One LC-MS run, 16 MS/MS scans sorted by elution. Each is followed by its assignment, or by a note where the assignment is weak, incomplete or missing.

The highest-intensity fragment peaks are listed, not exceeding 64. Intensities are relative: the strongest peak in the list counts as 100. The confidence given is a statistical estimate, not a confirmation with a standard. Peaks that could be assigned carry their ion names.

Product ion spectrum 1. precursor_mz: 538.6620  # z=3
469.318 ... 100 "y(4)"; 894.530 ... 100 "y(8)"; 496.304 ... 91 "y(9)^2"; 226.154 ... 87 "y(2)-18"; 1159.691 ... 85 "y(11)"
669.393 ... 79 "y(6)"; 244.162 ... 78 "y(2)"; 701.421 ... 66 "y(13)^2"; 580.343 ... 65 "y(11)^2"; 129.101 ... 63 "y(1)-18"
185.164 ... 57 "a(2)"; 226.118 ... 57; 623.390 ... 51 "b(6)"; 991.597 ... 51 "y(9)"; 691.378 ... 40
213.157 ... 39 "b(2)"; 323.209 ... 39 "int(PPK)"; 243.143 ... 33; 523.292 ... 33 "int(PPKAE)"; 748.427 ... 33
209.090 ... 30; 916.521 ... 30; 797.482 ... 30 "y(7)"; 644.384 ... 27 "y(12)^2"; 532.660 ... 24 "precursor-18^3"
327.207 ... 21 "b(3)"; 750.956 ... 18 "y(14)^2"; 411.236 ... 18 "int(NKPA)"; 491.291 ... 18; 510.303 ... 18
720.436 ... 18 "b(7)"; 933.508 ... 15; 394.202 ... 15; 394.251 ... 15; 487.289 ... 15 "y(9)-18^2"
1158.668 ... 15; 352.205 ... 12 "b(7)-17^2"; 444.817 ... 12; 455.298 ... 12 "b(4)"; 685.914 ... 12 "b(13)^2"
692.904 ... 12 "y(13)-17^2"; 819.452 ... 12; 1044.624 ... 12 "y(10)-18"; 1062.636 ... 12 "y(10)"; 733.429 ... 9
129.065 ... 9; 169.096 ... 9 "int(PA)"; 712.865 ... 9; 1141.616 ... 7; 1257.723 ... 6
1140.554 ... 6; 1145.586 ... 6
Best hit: LVNKPAPPKAEPKPK - 99%
Modifications: none
Calculated mass: 1612.9665 Da
Error: -1.4 ppm
Observed mass: 1612.964 Da

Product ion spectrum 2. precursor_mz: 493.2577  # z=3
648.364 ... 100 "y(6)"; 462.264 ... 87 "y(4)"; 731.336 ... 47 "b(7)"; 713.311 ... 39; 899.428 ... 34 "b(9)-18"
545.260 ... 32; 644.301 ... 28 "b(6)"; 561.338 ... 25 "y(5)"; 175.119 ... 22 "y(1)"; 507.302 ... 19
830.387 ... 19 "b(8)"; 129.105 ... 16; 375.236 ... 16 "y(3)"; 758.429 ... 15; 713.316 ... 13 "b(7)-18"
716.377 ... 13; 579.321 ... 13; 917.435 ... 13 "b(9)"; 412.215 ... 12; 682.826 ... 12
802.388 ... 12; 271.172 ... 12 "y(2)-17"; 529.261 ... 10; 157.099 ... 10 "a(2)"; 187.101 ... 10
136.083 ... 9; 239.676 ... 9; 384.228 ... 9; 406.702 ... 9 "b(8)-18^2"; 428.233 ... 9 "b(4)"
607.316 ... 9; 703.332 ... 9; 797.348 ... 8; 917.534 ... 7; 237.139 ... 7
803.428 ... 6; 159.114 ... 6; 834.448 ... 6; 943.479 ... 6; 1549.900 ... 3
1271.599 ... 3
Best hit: SPSRSESVSVSSLR - 99%
Modifications: none
Calculated mass: 1476.7532 Da
Error: -1.3 ppm
Observed mass: 1476.751 Da

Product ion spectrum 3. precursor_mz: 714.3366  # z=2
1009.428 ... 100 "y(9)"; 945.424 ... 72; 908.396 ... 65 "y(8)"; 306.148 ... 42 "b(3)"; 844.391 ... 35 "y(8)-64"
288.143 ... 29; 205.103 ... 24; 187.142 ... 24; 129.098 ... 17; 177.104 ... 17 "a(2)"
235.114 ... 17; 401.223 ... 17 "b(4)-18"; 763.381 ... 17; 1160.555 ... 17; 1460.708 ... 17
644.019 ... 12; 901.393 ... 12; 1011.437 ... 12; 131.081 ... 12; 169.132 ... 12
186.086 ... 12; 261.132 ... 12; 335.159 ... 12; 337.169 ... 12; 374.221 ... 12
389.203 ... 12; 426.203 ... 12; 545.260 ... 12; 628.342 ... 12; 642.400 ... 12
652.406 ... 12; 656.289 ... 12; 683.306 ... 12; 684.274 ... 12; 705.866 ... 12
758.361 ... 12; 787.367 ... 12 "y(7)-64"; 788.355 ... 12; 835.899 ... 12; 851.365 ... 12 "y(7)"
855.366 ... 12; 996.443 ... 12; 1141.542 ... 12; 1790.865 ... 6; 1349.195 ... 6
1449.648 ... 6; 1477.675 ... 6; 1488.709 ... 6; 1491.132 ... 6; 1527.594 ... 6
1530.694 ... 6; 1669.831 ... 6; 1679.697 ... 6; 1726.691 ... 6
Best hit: GFTITGNQEM(ox)SAR - 90%
Modifications: oxidation on M10
Calculated mass: 1426.6511 Da
Error: +5.3 ppm
Observed mass: 1426.659 Da

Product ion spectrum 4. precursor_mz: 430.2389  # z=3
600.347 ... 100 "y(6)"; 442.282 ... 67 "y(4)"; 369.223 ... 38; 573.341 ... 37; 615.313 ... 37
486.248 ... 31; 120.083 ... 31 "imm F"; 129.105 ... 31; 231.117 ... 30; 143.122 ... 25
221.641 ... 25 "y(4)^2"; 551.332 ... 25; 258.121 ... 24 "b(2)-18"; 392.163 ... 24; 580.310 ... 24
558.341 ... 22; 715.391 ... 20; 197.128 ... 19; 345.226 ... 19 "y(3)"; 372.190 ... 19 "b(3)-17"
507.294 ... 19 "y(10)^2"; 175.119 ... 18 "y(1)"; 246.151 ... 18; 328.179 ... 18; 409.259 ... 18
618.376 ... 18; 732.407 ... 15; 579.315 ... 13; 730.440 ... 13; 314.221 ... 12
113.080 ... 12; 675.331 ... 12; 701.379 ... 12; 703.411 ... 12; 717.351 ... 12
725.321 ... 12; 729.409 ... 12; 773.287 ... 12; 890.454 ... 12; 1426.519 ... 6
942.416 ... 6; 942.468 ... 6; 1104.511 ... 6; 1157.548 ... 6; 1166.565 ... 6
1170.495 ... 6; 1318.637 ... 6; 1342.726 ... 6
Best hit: QFLDGKASPVAR - 90%
Modifications: none
Calculated mass: 1287.6935 Da
Error: +1.0 ppm
Observed mass: 1287.695 Da

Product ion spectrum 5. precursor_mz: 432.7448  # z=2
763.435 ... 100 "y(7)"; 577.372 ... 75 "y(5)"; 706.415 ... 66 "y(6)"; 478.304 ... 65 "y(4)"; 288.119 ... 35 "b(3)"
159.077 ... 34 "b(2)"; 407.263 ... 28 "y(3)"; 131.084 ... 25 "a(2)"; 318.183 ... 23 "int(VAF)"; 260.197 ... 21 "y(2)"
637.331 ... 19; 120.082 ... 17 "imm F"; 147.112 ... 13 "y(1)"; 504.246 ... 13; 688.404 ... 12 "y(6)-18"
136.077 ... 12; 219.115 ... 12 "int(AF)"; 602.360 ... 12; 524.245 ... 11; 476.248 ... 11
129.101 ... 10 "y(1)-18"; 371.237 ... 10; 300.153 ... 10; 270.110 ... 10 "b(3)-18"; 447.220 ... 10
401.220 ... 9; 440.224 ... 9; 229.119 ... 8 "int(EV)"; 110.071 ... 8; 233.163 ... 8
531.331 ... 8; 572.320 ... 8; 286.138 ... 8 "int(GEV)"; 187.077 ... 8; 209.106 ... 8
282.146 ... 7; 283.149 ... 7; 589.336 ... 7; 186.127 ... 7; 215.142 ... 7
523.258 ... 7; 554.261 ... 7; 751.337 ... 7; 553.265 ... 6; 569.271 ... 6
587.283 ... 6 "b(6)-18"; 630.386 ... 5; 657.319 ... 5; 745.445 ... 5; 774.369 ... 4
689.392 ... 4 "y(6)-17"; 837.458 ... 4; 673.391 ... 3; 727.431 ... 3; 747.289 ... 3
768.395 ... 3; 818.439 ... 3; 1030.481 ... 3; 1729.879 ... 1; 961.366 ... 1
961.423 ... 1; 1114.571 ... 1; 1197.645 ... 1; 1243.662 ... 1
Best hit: TGEVAFIK - 99%
Modifications: none
Calculated mass: 863.4753 Da
Error: -0.3 ppm
Observed mass: 863.475 Da

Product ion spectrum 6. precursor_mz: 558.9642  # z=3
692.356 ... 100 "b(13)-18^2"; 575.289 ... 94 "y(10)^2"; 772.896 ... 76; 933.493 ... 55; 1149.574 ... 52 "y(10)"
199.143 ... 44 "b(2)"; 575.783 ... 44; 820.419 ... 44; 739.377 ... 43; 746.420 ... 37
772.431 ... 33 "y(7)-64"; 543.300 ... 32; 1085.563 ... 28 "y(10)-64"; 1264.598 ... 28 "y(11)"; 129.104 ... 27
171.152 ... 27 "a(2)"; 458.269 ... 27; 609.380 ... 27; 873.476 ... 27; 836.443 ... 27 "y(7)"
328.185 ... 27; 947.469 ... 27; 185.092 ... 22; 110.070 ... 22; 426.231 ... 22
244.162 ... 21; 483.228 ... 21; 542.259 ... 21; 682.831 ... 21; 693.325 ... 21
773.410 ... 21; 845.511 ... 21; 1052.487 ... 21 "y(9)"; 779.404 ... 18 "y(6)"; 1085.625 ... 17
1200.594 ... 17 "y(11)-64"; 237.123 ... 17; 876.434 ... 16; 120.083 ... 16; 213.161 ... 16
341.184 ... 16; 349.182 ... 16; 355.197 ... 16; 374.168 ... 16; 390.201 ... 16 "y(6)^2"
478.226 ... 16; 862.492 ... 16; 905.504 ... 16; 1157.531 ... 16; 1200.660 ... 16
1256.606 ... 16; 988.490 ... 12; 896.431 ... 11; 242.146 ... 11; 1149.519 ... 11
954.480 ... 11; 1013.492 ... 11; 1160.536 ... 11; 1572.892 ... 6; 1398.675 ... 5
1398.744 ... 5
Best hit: VVIVDPDTGKEM(ox)TVR - 90%
Modifications: oxidation on M12
Calculated mass: 1673.8658 Da
Error: +3.0 ppm
Observed mass: 1673.871 Da

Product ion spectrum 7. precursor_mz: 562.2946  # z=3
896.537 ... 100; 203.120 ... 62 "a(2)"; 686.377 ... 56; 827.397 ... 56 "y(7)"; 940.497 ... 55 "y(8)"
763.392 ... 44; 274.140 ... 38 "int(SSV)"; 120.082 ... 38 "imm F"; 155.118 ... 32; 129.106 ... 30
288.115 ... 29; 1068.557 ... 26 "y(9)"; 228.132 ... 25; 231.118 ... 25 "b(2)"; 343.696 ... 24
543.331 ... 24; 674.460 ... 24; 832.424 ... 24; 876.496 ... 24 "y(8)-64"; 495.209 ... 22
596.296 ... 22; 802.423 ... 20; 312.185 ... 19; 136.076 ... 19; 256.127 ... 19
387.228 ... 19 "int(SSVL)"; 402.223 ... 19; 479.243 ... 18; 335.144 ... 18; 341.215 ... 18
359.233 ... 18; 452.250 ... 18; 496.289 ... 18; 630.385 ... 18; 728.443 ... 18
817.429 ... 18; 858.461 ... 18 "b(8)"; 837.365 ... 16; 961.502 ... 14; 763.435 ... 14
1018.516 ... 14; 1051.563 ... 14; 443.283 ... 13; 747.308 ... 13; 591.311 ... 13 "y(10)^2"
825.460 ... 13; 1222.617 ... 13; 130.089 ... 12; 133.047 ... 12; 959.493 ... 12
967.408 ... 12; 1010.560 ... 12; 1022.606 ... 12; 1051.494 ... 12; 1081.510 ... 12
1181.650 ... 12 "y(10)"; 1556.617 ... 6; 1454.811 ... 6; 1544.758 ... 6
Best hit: VMSSVLQLGNM(ox)SFKK - 90%
Modifications: oxidation on M11
Calculated mass: 1683.8688 Da
Error: -4.0 ppm
Observed mass: 1683.862 Da

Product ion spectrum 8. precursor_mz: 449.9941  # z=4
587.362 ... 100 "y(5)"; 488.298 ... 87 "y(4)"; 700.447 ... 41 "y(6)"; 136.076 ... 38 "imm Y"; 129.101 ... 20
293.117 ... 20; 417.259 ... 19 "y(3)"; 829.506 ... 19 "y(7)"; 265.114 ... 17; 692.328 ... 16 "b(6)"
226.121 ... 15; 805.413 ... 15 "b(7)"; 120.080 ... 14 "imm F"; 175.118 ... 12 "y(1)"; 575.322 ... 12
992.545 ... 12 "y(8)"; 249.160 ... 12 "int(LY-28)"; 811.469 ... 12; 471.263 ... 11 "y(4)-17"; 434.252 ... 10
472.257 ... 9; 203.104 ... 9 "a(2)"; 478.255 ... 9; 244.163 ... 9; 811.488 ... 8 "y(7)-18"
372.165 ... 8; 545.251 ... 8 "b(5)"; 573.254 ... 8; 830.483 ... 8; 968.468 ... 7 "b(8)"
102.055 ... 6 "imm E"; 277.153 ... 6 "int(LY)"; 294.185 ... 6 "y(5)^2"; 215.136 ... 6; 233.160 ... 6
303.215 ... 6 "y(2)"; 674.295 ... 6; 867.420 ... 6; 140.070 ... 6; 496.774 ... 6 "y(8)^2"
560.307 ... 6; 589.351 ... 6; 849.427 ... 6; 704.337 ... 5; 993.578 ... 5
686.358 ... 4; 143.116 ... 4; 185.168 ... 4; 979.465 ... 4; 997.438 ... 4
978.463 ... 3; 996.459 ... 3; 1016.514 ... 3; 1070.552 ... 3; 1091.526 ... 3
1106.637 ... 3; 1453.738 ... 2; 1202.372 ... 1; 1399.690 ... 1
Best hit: TEDKAFLYEIVANKR - 99%
Modifications: none
Calculated mass: 1795.9468 Da
Error: +0.2 ppm
Observed mass: 1795.947 Da

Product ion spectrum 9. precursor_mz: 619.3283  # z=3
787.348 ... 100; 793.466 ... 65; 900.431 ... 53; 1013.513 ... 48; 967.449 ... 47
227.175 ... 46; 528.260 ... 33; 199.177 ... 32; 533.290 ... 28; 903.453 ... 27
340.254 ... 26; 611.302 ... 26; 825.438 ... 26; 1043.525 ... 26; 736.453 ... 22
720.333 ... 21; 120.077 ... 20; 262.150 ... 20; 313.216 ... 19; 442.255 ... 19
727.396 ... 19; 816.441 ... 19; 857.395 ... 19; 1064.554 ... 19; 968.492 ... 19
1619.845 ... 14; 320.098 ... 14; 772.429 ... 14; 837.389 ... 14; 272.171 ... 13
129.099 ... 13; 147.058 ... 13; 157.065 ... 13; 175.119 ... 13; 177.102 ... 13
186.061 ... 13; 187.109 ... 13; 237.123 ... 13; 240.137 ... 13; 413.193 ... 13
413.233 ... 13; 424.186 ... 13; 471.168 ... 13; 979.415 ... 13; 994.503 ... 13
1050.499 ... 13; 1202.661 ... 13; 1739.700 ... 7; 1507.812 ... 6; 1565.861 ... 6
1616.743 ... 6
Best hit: no reliable match
Observed mass: 1854.963 Da

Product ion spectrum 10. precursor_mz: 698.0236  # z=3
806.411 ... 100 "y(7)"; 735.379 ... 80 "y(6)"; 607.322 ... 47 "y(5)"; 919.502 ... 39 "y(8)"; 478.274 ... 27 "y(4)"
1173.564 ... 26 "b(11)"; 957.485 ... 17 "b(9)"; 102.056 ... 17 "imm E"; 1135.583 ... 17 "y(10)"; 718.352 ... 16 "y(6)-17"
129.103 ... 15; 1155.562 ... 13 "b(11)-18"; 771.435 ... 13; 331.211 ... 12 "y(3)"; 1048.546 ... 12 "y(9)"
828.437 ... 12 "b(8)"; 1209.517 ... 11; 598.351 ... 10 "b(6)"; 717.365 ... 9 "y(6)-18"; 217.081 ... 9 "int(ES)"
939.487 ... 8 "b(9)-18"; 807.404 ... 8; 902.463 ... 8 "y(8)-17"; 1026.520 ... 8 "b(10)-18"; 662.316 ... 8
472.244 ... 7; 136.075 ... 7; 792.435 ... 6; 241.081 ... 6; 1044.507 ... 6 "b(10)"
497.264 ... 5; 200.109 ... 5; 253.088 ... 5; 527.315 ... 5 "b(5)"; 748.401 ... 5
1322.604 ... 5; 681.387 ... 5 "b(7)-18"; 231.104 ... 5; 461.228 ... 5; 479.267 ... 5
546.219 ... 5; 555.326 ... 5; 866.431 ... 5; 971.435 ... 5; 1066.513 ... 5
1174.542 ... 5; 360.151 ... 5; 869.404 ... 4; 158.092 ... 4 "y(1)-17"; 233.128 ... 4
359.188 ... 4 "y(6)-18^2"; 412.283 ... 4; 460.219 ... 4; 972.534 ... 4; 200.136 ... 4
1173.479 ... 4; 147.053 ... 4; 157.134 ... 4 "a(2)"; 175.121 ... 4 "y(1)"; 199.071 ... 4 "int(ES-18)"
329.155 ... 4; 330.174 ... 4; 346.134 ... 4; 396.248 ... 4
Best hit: LAKVDATEESELAQEFGVR - 99%
Modifications: none
Calculated mass: 2091.0484 Da
Error: +0.3 ppm
Observed mass: 2091.049 Da

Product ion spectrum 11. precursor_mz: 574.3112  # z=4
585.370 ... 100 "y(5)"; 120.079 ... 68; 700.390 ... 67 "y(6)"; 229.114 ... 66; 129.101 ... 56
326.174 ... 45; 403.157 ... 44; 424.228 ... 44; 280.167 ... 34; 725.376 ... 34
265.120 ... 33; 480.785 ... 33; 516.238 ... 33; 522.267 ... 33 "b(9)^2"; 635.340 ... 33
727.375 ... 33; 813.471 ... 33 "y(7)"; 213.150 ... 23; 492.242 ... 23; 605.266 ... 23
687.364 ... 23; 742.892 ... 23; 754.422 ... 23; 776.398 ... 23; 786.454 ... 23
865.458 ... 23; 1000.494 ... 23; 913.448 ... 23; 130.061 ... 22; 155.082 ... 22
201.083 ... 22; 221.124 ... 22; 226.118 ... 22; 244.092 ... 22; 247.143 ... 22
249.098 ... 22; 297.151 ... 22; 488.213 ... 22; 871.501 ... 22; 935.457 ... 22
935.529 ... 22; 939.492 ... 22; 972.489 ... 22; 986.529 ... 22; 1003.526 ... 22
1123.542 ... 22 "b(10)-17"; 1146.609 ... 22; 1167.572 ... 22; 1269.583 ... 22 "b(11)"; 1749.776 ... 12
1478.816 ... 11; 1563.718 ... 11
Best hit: KSDRAEQDLPEVIIDPEVLK - 90%
Modifications: none
Calculated mass: 2293.2165 Da
Error: -0.4 ppm
Observed mass: 2293.216 Da

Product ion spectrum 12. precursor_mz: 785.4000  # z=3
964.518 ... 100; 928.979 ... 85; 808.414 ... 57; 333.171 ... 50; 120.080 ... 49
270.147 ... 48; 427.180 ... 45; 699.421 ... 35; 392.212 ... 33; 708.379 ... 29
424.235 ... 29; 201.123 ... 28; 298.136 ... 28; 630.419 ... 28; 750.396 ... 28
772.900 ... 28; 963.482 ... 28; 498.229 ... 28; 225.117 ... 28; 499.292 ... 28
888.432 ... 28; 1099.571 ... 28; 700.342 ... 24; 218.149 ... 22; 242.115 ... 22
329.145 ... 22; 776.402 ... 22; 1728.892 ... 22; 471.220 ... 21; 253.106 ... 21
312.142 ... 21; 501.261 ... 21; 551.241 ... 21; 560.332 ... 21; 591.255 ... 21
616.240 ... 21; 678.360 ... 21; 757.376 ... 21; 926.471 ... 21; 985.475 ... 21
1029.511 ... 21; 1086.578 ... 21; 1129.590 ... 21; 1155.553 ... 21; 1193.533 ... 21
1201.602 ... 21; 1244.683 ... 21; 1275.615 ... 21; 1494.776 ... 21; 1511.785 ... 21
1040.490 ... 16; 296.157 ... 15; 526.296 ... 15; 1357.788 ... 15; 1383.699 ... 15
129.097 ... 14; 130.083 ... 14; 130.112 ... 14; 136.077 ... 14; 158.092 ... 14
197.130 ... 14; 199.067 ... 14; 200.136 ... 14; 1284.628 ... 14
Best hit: none found
Observed mass: 2353.178 Da

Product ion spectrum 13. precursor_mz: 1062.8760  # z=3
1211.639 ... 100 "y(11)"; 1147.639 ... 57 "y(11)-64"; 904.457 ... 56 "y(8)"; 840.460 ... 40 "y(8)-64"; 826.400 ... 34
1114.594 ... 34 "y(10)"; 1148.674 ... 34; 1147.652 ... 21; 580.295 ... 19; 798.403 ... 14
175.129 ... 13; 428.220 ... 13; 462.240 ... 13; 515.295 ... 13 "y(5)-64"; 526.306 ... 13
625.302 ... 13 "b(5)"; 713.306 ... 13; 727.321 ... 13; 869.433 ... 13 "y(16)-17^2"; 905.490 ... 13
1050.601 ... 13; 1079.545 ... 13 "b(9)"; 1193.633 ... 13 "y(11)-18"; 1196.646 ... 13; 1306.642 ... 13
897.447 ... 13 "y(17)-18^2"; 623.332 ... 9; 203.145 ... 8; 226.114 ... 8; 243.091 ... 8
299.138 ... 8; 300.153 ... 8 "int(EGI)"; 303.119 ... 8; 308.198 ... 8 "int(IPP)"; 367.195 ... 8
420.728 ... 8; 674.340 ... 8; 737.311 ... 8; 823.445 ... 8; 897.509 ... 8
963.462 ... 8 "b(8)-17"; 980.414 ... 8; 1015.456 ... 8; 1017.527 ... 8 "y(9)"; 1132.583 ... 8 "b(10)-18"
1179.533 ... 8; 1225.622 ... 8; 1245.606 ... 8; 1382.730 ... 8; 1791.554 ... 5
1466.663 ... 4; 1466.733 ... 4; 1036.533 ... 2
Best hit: AYYNILNQVAPKGDEEGIPPIPIDM(ox)SGIR - 60%
Observed mass: 3185.606 Da

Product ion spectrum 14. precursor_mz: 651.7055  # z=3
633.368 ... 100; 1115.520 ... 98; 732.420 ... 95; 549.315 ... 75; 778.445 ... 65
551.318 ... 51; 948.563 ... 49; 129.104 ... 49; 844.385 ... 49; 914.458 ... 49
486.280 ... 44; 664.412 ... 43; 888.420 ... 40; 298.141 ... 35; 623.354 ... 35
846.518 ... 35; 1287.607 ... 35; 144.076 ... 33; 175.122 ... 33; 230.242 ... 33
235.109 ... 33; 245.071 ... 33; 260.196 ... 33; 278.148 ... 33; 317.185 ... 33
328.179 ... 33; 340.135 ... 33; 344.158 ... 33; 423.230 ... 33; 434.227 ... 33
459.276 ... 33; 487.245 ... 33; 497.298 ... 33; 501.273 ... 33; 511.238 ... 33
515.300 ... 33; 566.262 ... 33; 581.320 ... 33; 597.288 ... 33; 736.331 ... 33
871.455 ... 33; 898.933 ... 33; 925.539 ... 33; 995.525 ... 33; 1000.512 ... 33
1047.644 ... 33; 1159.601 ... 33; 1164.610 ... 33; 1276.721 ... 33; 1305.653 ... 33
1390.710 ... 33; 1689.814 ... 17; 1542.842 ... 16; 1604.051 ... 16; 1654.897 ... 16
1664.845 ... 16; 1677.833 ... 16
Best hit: not identified
Observed mass: 1952.095 Da

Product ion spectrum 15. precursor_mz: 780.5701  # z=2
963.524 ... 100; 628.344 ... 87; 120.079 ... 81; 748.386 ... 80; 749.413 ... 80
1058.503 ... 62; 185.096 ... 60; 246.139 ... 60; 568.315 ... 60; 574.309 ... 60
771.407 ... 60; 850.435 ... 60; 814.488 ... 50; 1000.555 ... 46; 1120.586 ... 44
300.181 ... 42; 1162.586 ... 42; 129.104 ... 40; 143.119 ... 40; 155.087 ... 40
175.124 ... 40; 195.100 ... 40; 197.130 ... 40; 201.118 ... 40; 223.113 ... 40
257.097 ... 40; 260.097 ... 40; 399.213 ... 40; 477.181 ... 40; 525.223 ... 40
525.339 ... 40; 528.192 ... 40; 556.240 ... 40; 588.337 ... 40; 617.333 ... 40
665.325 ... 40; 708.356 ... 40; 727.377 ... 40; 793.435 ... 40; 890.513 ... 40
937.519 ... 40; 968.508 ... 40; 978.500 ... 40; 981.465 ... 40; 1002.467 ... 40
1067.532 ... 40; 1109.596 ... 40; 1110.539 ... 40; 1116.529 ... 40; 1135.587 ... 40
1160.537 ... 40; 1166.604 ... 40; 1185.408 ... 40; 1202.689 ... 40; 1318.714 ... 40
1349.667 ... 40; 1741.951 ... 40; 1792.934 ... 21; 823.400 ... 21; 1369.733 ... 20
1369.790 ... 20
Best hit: none found
Observed mass: 1559.126 Da

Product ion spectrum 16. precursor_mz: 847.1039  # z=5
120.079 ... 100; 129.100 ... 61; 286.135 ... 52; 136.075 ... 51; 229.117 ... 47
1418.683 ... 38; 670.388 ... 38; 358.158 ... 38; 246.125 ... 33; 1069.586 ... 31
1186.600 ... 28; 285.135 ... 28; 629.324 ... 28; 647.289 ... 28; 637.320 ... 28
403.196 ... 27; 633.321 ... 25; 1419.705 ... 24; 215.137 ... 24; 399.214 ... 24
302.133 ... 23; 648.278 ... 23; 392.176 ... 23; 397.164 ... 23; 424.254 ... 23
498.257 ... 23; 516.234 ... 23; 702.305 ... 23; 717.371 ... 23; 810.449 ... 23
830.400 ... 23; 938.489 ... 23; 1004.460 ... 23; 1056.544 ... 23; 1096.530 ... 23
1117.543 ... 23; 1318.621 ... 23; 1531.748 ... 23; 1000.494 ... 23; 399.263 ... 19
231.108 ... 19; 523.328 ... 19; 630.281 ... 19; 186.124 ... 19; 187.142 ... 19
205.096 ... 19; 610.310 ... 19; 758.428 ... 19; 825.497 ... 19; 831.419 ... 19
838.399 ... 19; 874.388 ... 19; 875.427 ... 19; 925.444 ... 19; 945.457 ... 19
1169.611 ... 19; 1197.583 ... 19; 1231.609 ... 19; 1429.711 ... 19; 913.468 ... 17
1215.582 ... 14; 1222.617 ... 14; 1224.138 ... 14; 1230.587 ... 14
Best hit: none found
Observed mass: 4230.483 Da

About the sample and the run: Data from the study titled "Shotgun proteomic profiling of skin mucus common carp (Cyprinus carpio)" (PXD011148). In terms of species, the sample is from Cyprinus carpio. The study examines how common carp skin mucus proteins change after exposure to the ciliate parasite Ichthyophthirius multifiliis. Fish were exposed by cohabitation with naturally infected gourami, and their skin mucus was sampled at 1 and 9 days post-exposure, alongside non-exposed controls (3 fish per group). Sample details: material: skin mucus; treatment: non-exposed control; group: non-exposed control. Proteolytic enzyme: trypsin. The experiment used TripleTOF 5600 as its mass spectrometer.